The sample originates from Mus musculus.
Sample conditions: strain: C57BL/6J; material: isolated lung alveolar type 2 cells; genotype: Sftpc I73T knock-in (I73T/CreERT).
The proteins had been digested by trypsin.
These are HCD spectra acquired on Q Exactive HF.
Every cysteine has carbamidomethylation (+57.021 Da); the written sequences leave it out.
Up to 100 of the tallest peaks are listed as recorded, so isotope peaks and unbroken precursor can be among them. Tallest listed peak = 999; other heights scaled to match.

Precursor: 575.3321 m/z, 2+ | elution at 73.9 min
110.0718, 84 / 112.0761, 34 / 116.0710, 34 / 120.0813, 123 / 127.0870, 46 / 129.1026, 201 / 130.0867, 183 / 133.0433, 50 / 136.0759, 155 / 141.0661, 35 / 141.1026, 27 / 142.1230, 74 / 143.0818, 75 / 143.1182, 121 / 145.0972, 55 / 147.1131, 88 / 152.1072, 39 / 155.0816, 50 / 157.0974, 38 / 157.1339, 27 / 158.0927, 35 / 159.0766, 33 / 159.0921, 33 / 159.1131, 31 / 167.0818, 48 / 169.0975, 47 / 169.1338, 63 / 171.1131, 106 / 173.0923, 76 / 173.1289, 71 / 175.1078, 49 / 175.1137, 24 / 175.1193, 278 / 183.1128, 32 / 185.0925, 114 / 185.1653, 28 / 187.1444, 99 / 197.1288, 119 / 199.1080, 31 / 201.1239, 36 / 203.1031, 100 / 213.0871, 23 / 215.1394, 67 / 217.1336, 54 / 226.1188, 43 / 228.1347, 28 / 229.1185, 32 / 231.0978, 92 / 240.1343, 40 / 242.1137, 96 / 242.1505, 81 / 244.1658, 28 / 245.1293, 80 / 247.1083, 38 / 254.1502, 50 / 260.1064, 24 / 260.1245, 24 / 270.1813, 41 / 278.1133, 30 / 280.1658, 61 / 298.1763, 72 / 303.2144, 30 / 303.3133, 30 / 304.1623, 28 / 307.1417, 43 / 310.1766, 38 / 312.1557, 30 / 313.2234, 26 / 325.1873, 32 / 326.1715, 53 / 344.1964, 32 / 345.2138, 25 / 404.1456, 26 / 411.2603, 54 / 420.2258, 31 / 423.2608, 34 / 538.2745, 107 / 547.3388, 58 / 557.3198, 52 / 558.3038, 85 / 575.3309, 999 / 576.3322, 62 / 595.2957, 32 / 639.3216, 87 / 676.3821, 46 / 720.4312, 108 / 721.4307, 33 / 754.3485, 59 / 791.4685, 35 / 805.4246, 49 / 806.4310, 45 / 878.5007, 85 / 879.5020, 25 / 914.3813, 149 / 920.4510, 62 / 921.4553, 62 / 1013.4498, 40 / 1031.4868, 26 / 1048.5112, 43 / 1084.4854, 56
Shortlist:
  ATVSAPSLLYK (0.99)
Modifications: none | Chemical formula: C53H88N12O16 | Calculated monoisotopic mass: 1148.6441 Da | Mass error: +4.8 ppm | Matched intensity: 32% | Bond coverage: 7 of 10 | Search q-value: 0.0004 | Source protein: Activating signal cointegrator 1 complex subunit 1 (Ascc1, Q9D8Z1)
Annotation: 147.1131 y1+ | 310.1766 y2+ | 423.2608 y3+ | 720.4312 y6+ | 791.4685 y7+ | 878.5007 y8+ | 173.0923 b2+ | 129.1026 y1-H2O+ | 130.0867 y1-NH3+ | 155.0816 b2-H2O+ | 254.1502 b3-H2O+ | 145.0972 a2+ | 244.1658 a3+ | 575.3309 prec++ | 136.0759 immonium Y | 721.4307 y6+ isotope | 879.5020 y8+ isotope